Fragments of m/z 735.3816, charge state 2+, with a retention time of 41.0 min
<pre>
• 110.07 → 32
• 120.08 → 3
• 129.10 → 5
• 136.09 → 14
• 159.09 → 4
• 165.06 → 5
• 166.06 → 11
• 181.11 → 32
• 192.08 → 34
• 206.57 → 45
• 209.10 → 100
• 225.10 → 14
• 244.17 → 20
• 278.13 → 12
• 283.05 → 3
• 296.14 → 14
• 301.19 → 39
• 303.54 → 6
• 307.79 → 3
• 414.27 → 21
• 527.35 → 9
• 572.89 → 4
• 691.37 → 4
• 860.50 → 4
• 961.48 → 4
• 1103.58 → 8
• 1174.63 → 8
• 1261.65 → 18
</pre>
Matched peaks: y(2) (244.17), y(3) (301.19), y(4) (414.27), y(5) (527.35), y(7) (860.50), y(10) (1103.58), y(11) (1174.63), y(12) (1261.65), b(2) (209.10), b(3) (296.14), y(1)-H2O (129.10), b(3)-H2O (278.13), a(2) (181.11), int. HS (225.10), H immonium (110.07), F immonium (120.08), W immonium (159.09)
Leading candidate: AHSAGADFWLLGPK (prob. 0.99)
Chemical formula: C69H100N18O18
Intensity explained: 72%
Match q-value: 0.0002
Protein: CobW/HypB/UreG nucleotide-binding domain-containing protein (PF0547, Q8U3C3)
Location: 102-115
Species: Pyrococcus furiosus
Observed mass: 1468.749 Da
Order not shown by the fragments: A1-H2, G5-D7, F8-W9, P13-K14

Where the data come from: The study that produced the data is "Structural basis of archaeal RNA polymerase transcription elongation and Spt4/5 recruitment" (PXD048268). The biological source of the sample is Pyrococcus furiosus. The sample: strain: HisOnly; material: His-tag affinity eluate from cell lysate; genotype: plasmid expressing 6xHis-tag only; treatment: pulldown bait: His-tag only (control); time: 12 hours growth; medium: half-strength SME with yeast extract, peptone, pyruvate; setting: 95 °C, anaerobic. Proteolytic enzyme: trypsin. Spectra from Q Exactive HF.